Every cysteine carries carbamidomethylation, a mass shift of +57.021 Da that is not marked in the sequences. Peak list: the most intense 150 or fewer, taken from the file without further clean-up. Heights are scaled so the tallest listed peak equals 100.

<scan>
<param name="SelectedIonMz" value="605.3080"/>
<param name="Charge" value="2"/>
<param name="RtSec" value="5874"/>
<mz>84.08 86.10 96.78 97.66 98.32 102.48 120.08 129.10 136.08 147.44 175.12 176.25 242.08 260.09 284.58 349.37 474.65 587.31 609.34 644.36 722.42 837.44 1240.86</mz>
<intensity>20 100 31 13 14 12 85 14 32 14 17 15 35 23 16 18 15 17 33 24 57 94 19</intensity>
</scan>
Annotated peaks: y1 +R 175.12; y5 609.34; y6 +I 722.42; y7 +D 837.44; b3 +DSG 260.09; b3-H2O 242.08; imm. L/I 86.10; imm. Y 136.08
Best hit: DSGLDISYALR - 99%
Modified residues: none | Elemental formula: C52H84N14O19 | Calculated mass: 1208.6037 Da | Error: -1.9 ppm | Matched intensity: 54% | Bond coverage: 5 of 10 | Organism: Escherichia coli | Order not fixed by the main ion series: D1-G3, S7-L10

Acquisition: The study's record names Escherichia coli and Bacillus subtilis subsp. subtilis 6051-HGW. Sample details: strain: K12; material: cells; medium: M9 minimal medium with glucose; treatment: glucose-2-13C labeling; dose: 0% 13C2 glucose (natural abundance). Proteolysis: trypsin. The spectra come from Q Exactive Plus, and fragmentation was by HCD.